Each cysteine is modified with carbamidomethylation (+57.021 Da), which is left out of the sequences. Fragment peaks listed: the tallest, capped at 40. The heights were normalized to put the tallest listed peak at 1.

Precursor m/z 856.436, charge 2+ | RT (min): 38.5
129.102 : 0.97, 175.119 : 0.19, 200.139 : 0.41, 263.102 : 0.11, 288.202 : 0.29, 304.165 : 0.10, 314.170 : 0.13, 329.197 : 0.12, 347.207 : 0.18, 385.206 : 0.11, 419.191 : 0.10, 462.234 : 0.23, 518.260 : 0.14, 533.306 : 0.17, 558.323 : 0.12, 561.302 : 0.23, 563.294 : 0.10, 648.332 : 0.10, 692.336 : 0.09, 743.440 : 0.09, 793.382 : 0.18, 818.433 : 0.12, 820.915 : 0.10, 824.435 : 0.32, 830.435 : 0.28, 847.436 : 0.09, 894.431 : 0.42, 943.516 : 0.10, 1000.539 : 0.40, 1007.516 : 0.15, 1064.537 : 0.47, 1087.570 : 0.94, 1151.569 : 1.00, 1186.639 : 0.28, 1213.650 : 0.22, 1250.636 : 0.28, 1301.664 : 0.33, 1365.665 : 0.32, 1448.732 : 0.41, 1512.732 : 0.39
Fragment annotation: 175.119: y1, 288.202: y2, 563.294: y4, 692.336: y5, 793.382: y6, 894.431: y7, 1007.516: y8, 1064.537: y9, 1151.569: y10, 1250.636: y11, 1365.665: y12, 1512.732: y13, 820.915: y14^2+, 200.139: b2, 347.207: b3, 462.234: b4, 561.302: b5, 648.332: b6, 818.433: b8, 830.435: y7-CH4SO, 943.516: y8-CH4SO, 1000.539: y9-CH4SO, 1087.570: y10-CH4SO, 1186.639: y11-CH4SO, 1301.664: y12-CH4SO, 1448.732: y13-CH4SO, 329.197: b3-H2O, 533.306: a5, 824.435: precursor-CH4SO^2+, 847.436: precursor-H2O^2+, 263.102: int(FD)
Rank 1: AKFDVSGLTTEQM[Oxidation]LR, 0.99
Formula: C73H122N20O25S
Theoretical neutral mass: 1710.8611 Da
Share of listed intensity explained: 82%
Bonds covered: 13 of 14
Protein: Exopolyphosphatase PRUNE1 (PRUNE1, Q86TP1)
Residues: 221-235
Organism: Homo sapiens
Measured neutral mass: 1710.857 Da

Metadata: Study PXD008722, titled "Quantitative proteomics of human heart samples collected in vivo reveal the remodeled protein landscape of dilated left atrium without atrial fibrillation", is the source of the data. Organism: Homo sapiens. Sample conditions: material: right atrium biopsy; clinical group: mitral valve regurgitation; fraction: 12. Proteolysis: trypsin. Peptides were fragmented with HCD and the spectra were recorded on Q Exactive.